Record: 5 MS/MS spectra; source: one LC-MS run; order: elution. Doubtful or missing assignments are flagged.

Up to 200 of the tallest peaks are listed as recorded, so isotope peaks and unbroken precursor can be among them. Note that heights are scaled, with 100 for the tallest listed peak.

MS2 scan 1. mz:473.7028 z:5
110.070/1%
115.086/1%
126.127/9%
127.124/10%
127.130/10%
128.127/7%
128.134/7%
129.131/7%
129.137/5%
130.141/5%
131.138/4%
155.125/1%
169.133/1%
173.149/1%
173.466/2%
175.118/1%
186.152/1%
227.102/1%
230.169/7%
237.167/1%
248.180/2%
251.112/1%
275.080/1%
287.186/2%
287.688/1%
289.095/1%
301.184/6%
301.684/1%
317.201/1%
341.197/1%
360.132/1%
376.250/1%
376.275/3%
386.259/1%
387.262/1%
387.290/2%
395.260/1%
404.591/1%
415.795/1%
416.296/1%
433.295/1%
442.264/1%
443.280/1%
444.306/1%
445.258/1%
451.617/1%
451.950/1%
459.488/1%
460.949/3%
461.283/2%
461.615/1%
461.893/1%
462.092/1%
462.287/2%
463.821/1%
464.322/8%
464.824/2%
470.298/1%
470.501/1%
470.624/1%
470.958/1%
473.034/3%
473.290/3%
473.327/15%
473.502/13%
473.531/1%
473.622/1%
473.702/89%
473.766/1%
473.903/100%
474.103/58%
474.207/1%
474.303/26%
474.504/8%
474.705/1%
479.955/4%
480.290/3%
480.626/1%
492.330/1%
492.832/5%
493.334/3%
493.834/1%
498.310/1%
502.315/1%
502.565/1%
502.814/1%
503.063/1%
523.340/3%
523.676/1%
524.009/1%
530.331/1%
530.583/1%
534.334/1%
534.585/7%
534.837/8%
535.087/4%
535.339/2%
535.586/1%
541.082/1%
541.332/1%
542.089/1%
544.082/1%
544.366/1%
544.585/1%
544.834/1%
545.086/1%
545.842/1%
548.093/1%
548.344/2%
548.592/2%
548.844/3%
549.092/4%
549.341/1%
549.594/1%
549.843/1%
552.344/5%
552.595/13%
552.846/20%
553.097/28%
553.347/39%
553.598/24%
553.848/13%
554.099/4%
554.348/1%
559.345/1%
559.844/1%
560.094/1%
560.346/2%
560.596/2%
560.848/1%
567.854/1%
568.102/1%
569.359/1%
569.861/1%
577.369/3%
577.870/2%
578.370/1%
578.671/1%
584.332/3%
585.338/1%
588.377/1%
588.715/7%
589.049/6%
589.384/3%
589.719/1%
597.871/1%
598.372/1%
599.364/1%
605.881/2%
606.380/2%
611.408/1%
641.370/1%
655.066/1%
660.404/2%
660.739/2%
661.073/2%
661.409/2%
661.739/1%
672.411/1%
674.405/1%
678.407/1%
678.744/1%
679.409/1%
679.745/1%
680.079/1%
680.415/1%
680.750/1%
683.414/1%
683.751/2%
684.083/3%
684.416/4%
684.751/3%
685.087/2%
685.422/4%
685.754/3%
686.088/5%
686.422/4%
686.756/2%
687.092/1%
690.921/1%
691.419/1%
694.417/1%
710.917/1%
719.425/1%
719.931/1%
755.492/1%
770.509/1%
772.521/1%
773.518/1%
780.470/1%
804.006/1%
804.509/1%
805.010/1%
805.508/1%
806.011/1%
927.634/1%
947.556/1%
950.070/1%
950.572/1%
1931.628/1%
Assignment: (+229.16)-SQRPVK(+229.16)PE(+57.02)PPK(+229.16)K(+229.16), probability 70% / another sequence or form, probability 30%
Measured neutral mass: 2363.478 Da
Fragment matches:
p^5 isotope	473.903
p^5	473.702
p^5 2nd isotope	474.103
p^5 3rd isotope	474.303
reporter ion	127.124
reporter ion	127.130
reporter ion	126.127
y4++	464.322
tag ion	230.169
y9+++	588.715
reporter ion	129.131
reporter ion	128.127
reporter ion	128.134
y9+++ isotope	589.049
b3++	301.184
reporter ion	130.141
reporter ion	129.137
reporter ion	131.138
b8+++	479.955
b3-NH3	584.332
y9+++ 2nd isotope	589.384
b8+++ isotope	480.290
y5-NH3++	548.844
y1	376.275
y7+++	523.340
y4++ isotope	464.824
y6++	605.881
y6++ isotope	606.380
y5-H2O++	548.344
b2	445.258
b3++ isotope	301.684
b8++	719.425
b1	317.201
b4-NH3++	341.197
p-NH3^5	470.298
y7+++ isotope	523.676
y5-NH3++ isotope	549.341
y3++	415.795
b6-NH3++	569.359
b8-NH3++	710.917
b8+++ 2nd isotope	480.626
y9+++ 3rd isotope	589.719
b3-NH3 isotope	585.338
b8++ isotope	719.931
y7+++ 2nd isotope	524.009
y4	927.634
b6-NH3++ isotope	569.861
p-NH3^5 isotope	470.501
y3++ isotope	416.296
y5-NH3++ 2nd isotope	549.843

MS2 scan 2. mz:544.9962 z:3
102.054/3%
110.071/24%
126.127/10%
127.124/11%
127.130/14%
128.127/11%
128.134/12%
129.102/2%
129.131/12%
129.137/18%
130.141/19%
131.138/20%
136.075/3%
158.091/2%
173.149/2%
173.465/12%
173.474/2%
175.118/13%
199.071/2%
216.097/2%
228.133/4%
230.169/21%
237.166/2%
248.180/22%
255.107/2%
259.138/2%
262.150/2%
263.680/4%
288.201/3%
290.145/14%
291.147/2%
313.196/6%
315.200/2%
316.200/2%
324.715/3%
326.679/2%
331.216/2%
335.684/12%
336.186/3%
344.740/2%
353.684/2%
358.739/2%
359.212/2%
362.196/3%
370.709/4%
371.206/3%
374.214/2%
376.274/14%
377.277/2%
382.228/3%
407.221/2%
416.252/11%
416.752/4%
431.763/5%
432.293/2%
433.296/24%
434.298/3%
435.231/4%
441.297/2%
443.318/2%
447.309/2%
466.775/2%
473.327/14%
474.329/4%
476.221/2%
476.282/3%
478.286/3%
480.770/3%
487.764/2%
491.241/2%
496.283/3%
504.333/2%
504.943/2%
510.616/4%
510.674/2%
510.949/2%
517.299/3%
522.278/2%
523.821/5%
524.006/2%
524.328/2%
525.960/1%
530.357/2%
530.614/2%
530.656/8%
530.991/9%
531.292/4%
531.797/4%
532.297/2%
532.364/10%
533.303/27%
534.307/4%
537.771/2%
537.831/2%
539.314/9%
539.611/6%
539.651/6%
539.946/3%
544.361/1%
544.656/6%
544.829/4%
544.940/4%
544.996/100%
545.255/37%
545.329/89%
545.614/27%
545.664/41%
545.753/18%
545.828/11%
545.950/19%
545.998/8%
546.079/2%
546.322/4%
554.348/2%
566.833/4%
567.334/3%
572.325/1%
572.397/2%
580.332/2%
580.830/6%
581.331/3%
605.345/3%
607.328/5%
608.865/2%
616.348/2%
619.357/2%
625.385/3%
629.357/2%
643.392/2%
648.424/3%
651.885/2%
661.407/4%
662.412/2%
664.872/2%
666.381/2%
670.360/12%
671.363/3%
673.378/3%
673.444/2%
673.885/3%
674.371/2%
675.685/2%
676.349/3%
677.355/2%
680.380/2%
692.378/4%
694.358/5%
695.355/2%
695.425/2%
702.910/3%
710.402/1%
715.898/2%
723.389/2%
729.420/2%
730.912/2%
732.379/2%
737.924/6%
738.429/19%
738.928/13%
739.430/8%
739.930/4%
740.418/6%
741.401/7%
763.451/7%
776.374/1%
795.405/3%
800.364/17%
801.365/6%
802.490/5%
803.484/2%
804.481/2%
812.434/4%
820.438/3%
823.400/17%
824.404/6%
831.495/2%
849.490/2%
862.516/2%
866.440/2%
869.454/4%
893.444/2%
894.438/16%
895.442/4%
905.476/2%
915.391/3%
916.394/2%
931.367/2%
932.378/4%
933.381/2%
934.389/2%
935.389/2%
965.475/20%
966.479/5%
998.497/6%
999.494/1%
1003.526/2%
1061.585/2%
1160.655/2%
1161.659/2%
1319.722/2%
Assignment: (+229.16)-K(+229.16)EDETVPK(+229.16), probability 60% / another sequence or form, probability 40%
Measured neutral mass: 1631.967 Da
Fragment matches:
p+++	544.996
p+++ isotope	545.329
p+++ 2nd isotope	545.664
tag ion	230.169
reporter ion	131.138
reporter ion	130.141
reporter ion	129.137
reporter ion	127.130
y1	376.274
y2	473.327
reporter ion	128.134
reporter ion	129.131
reporter ion	127.124
b3++	416.252
reporter ion	128.127
reporter ion	126.127
p-NH3+++	539.314
b6++	580.830
p-NH3+++ isotope	539.651
y5	802.490
b5++	531.292
b3++ isotope	416.752
b5++ isotope	531.797
y2 isotope	474.329
imm E	102.054
b6++ isotope	581.331
b4++	480.770
b5	1061.585
y3	572.397
y4	673.444
b6	1160.655
y1 isotope	377.277
b7++	629.357
b5++ 2nd isotope	532.297
b6 isotope	1161.659
y2++	237.166
b2++	358.739
b3	831.495
b6-NH3++	572.325

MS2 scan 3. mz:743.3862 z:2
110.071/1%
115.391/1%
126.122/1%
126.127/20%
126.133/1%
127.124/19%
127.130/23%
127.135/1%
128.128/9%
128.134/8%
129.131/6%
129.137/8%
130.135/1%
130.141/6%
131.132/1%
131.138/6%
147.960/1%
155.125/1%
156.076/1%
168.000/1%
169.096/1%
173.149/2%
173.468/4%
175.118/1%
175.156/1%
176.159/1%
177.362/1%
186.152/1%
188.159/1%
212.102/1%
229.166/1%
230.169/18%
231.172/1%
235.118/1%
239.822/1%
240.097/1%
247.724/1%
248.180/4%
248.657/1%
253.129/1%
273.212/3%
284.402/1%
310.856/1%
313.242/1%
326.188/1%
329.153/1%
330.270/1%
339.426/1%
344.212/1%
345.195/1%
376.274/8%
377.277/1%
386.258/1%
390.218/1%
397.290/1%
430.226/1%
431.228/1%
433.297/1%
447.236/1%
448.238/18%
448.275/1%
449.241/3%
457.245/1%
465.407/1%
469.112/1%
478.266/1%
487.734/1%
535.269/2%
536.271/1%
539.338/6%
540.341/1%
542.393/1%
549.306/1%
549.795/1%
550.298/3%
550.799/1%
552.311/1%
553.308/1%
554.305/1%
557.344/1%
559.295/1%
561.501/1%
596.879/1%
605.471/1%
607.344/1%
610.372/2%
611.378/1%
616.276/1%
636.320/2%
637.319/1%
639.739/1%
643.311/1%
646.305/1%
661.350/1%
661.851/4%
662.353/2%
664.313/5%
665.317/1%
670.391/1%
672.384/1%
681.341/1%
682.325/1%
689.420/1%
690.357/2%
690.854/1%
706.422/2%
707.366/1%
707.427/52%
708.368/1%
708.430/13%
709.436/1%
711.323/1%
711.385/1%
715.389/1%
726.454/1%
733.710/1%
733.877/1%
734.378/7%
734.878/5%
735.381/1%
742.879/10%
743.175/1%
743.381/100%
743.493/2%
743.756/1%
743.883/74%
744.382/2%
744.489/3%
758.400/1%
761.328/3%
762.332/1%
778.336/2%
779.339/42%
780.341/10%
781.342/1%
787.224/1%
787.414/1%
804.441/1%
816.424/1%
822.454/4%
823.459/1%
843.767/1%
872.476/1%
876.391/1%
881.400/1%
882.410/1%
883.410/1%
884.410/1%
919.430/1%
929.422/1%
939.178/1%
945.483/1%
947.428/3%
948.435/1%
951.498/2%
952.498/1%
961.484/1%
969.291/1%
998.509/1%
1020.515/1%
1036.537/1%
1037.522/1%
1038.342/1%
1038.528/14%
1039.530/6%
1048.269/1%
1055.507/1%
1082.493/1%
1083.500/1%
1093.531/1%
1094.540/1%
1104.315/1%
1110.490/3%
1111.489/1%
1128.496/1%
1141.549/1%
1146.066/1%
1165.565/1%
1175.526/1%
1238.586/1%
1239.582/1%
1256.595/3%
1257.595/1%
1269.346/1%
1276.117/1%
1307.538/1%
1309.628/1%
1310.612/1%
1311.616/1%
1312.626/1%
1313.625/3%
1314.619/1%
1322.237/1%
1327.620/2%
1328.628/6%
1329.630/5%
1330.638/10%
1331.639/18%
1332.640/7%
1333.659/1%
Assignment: (+229.16)-W(+31.99)SEDPAYK(+229.16), probability 90%
Formula: C62[13C]8H102N12[15N]2O21; Calculated monoisotopic mass: 1484.7553 Da; Mass error: +1.7 ppm; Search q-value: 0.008; Protein: Thioredoxin (CTHT_0037020, G0S7P1); Protein positions: 44-51; Species: Chaetomium thermophilum; Measured neutral mass: 1484.758 Da
Fragment matches:
p++	743.381
p++ isotope	743.883
y4	707.427
b4	779.339
reporter ion	127.130
reporter ion	126.127
reporter ion	127.124
tag ion	230.169
b1	448.238
y7	1038.528
y4 isotope	708.430
b4 isotope	780.341
reporter ion	128.128
y1	376.274
reporter ion	128.134
reporter ion	129.137
p-H2O++	734.378
reporter ion	130.141
reporter ion	131.138
y2	539.338
reporter ion	129.131
y7 isotope	1039.530
b3	664.313
p-H2O++ isotope	734.878
y5	822.454
b6	947.428
b7	1110.490
b4-H2O	761.328
b1 isotope	449.241
b2	535.269
p++ 2nd isotope	744.382
y6	951.498
y3	610.372
a3	636.320
b7 isotope	1111.489
a7	1082.493
y5 isotope	823.459
b3 isotope	665.317
b6 isotope	948.435
a6	919.430
y6 isotope	952.498
y1 isotope	377.277
a7 isotope	1083.500
tag ion isotope	231.172
y4-H2O	689.420
y2 isotope	540.341
internal PA	169.096
b4-H2O isotope	762.332
b4 2nd isotope	781.342
reporter ion	130.135
b3-H2O	646.305
b5	876.391
reporter ion	126.122
y7-H2O	1020.515
y5-H2O	804.441
p-H2O++ 2nd isotope	735.381
a3 isotope	637.319
reporter ion	126.133
b2 isotope	536.271
b6-H2O	929.422
y4 2nd isotope	709.436
reporter ion	131.132
y3 isotope	611.378
reporter ion	127.135

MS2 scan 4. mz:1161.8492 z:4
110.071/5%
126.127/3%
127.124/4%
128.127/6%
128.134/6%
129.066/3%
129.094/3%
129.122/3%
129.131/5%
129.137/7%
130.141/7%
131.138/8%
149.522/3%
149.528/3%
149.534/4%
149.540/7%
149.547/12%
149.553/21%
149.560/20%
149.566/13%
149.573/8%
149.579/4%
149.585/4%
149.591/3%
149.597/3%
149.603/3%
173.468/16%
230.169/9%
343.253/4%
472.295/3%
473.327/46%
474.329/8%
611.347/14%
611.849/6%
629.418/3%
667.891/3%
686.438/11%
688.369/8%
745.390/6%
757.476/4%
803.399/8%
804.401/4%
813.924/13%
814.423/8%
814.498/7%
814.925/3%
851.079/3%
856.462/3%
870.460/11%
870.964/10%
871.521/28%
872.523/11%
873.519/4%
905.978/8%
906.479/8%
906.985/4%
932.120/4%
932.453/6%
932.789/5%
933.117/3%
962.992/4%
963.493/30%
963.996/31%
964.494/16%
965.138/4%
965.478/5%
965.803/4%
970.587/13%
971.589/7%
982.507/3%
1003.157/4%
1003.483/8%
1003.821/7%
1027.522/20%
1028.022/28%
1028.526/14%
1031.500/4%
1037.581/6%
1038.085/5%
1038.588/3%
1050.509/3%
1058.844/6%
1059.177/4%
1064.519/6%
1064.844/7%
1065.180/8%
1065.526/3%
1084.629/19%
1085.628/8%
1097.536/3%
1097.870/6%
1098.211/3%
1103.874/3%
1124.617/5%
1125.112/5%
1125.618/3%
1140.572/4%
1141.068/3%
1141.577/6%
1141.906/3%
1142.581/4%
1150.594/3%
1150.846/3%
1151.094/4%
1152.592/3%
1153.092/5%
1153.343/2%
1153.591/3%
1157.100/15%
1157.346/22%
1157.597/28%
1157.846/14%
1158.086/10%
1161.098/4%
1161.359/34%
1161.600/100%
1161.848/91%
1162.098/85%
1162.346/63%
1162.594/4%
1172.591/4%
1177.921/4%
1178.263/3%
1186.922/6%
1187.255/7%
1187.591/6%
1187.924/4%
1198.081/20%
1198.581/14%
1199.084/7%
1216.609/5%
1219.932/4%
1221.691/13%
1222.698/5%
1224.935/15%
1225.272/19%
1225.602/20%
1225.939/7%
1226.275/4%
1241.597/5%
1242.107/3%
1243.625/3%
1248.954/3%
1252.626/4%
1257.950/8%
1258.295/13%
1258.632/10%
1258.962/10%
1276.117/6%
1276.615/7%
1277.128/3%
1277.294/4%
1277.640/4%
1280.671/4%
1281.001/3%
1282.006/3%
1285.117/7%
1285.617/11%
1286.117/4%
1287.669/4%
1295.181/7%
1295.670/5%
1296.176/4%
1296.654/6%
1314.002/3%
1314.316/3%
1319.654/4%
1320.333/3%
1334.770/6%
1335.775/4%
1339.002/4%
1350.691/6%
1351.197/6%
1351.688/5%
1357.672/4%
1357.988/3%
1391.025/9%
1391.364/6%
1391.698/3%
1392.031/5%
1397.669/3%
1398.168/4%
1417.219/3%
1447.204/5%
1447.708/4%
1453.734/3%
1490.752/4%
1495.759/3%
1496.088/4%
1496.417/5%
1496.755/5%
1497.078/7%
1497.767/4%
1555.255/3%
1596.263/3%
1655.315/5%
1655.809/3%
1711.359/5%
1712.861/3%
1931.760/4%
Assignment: (+229.16)-IETDDAEK(+229.16)EHLADQPEDSSPQVNTTVLHNVGGAGGVPK(+229.16) isolated at M+2, probability 99%
Formula: C190[13C]12H324N51[15N]3O70; Calculated monoisotopic mass: 4641.3767 Da; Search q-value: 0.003; Protein: 3-isopropylmalate dehydratase (CTHT_0030240, G0S3Q4); Protein positions: 510-547; Species: Chaetomium thermophilum; Measured neutral mass: 4643.368 Da (M+2 peak)
Fragment matches:
y2	473.327
b13++ isotope	963.996
b13++	963.493
y8	871.521
b14++ isotope	1028.022
p-NH3++++ 2nd isotope	1157.597
p-NH3++++ isotope	1157.346
b17++	1198.081
b14++	1027.522
b29+++ 2nd isotope	1225.602
b29+++ isotope	1225.272
y10	1084.629
b13++ 2nd isotope	964.494
b29+++	1224.935
p-NH3++++	1157.100
b17++ isotope	1198.581
p-NH3++++ 3rd isotope	1157.846
y11++	611.347
b14++ 2nd isotope	1028.526
y9	970.587
b10++	813.924
y11	1221.691
b30+++ isotope	1258.295
b11++	870.460
b19++ isotope	1285.617
y5	686.438
y8 isotope	872.523
b30+++ 3rd isotope	1258.962
b11++ isotope	870.964
b30+++ 2nd isotope	1258.632
tag ion	230.169
y36+++	1391.025
b30+++	1257.950
b12++	905.978
y2 isotope	474.329
b23+++ isotope	1003.483
b12++ isotope	906.479
reporter ion	131.138
b5	803.399
y10 isotope	1085.628
b4	688.369
b10++ isotope	814.423
b19-H2O++ isotope	1276.615
reporter ion	130.141
y24++	1295.181
b28+++ isotope	1187.255
reporter ion	129.137
b17++ 2nd isotope	1199.084
b23+++ 2nd isotope	1003.821
b19++	1285.117
y7	814.498
y9 isotope	971.589
b29+++ 3rd isotope	1225.939
b9++	745.390
b28+++	1186.922
reporter ion	128.127
y19++	1037.581
y25-NH3++ isotope	1351.197
y25-NH3++	1350.691
b19-H2O++	1276.117
y11++ isotope	611.849
reporter ion	128.134
b28+++ 2nd isotope	1187.591
b21+++ isotope	932.453
y36+++ isotope	1391.364
y12	1334.770
b16++ 2nd isotope	1141.577
y19++ isotope	1038.085
y21++	1124.617
b22+++ isotope	965.478
b21+++ 2nd isotope	932.789
y21++ isotope	1125.112
imm H	110.071
reporter ion	129.131
y11 isotope	1222.698
y36+++ 3rd isotope	1392.031
b18++	1241.597
b27++	1711.359
y25-NH3++ 2nd isotope	1351.688
b22++	1447.204
b16++	1140.572
b12++ 2nd isotope	906.985
b21++ isotope	1398.168
y6	757.476
b28+++ 3rd isotope	1187.924
b23+++	1003.157
y12 isotope	1335.775
b22++ isotope	1447.708
b33+++	1319.654
reporter ion	127.124
b21+++	932.120
b5 isotope	804.401
b22+++	965.138
b1	343.253
b35+++	1357.672
y33+++	1280.671
y8 2nd isotope	873.519
b19++ 2nd isotope	1286.117
b25-H2O++	1596.263
y21++ 2nd isotope	1125.618
y36+++ 2nd isotope	1391.698
y33+++ isotope	1281.001
internal GA	129.066
b21+++ 3rd isotope	933.117
b21++	1397.669
b2	472.295
y4	629.418
b18++ isotope	1242.107
y12++	667.891
b16++ isotope	1141.068
y19++ 2nd isotope	1038.588
b10++ 2nd isotope	814.925
reporter ion	126.127

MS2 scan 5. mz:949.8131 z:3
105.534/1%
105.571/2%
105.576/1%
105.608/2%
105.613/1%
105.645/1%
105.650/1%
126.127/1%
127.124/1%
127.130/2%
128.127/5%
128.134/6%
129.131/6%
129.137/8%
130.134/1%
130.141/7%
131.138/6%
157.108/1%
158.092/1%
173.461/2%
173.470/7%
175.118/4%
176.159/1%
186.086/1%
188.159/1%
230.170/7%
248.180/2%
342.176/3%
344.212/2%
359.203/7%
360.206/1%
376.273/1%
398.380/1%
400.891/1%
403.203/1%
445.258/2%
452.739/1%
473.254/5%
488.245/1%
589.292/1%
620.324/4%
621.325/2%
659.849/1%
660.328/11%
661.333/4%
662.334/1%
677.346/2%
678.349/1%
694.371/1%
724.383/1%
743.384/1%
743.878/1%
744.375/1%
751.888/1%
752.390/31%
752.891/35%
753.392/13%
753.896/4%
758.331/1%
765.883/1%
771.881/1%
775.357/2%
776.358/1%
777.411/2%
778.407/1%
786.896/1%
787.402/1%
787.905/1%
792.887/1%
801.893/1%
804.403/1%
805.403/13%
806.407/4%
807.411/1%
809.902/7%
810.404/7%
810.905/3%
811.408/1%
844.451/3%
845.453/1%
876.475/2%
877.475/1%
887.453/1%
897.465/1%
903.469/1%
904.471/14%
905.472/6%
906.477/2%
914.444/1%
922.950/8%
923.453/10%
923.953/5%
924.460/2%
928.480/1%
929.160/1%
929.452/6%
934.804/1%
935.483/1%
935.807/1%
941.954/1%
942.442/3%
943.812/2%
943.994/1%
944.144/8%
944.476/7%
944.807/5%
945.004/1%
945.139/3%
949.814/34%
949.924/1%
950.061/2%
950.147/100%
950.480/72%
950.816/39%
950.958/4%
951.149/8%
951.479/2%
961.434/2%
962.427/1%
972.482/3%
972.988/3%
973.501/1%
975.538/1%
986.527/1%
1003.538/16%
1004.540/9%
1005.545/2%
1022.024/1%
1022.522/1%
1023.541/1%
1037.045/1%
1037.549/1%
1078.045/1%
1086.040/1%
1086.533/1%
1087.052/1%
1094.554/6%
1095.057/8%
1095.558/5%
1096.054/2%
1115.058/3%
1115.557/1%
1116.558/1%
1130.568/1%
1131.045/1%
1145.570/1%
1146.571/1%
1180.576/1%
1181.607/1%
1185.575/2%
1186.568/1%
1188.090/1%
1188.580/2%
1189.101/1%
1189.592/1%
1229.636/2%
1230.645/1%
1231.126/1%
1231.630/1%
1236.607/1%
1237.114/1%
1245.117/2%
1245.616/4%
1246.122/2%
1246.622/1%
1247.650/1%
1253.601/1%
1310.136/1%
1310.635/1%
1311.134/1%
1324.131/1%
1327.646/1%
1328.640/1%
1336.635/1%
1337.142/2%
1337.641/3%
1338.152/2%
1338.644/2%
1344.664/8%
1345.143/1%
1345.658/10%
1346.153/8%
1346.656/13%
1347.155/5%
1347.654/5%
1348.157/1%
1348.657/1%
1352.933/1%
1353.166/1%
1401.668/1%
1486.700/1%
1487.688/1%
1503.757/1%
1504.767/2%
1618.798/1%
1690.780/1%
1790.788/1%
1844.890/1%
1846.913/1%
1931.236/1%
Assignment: (+229.16)-NEFGQVVPEN(+0.98)GQK(+229.16)WDATEPSR, probability 99%
Formula: C119[13C]8H193N31[15N]2O41; Calculated monoisotopic mass: 2846.4241 Da; Mass error: -2.3 ppm; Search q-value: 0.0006; Protein: Beta-xylanase (CTHT_0050050, G0SBF1); Protein positions: 56-76; Species: Chaetomium thermophilum; Measured neutral mass: 2846.417 Da
Fragment matches:
p+++ isotope	950.147
p+++ 2nd isotope	950.480
p+++ 3rd isotope	950.816
y11++ isotope	752.891
p+++	949.814
y11++	752.390
b7	1003.538
b6	904.471
b5	805.403
y11++ 2nd isotope	753.392
b10 2nd isotope	1346.656
y6	660.328
y14++ isotope	923.453
b10 isotope	1345.658
b7 isotope	1004.540
b15++ isotope	1095.057
p-NH3+++	944.144
b10	1344.664
y14++	922.950
reporter ion	129.137
reporter ion	130.141
y3	359.203
y12++	809.902
p-NH3+++ isotope	944.476
y12++ isotope	810.404
tag ion	230.170
reporter ion	131.138
reporter ion	129.131
b15++	1094.554
reporter ion	128.134
b6 isotope	905.472
y14++ 2nd isotope	923.953
b2	473.254
p-NH3+++ 2nd isotope	944.807
reporter ion	128.127
b10 3rd isotope	1347.654
b15++ 2nd isotope	1095.558
b5 isotope	806.407
y6 isotope	661.333
b3	620.324
y11++ 3rd isotope	753.896
b18++ isotope	1245.616
y1	175.118
p-NH3+++ 3rd isotope	945.139
y12++ 2nd isotope	810.905
y3-NH3	342.176
y15++	972.482
y15++ isotope	972.988
b4	677.346
b7 2nd isotope	1005.545
y14++ 3rd isotope	924.460
a6	876.475
b1	344.212
b18++	1245.117
b9	1229.636
b6 2nd isotope	906.477
y8	961.434
b3 isotope	621.325
p-H2O+++	943.812
b15++ 3rd isotope	1096.054
b18++ 2nd isotope	1246.122
reporter ion	127.130
a5	777.411
a2	445.258
y7	775.357
b18++ 3rd isotope	1246.622
reporter ion	126.127
y12	1618.798
a7	975.538
b18-NH3++ isotope	1237.114
y3 isotope	360.206
internal GQ	186.086
b20-NH3++	1328.640
b13-NH3++	935.483
a6 isotope	877.475
b9 isotope	1230.645
y9++	659.849
y6 2nd isotope	662.334
y4	488.245
reporter ion	127.124
y14-NH3++	914.444
b4 isotope	678.349
y12++ 3rd isotope	811.408
reporter ion	130.134
y17++	1086.040
y1-NH3	158.092
b13++	943.994
y7 isotope	776.358
y16++ isotope	1022.522
y5	589.292
y11-H2O++	743.384
b18-NH3++	1236.607
b5 2nd isotope	807.411
b14++ isotope	1037.549
y1-H2O	157.108
y14	1844.890
y17++ isotope	1086.533
y16++	1022.024
y19++	1188.090
b14++	1037.045
y7-NH3	758.331

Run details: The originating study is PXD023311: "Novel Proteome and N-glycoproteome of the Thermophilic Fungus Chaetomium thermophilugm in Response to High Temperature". Species: Thermochaetoides thermophila. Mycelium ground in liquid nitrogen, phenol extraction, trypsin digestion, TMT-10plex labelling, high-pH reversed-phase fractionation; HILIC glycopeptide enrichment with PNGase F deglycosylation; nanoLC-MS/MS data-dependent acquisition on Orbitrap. Experimental condition: strain: CGMCC 3.17990; material: mycelium; medium: CCM medium; time: 3 days growth; temperature: 30, 50 and 55 °C mixed in one TMT set; fraction: 8. Proteolytic enzyme: trypsin. Instrument and fragmentation method: Q Exactive Plus, HCD.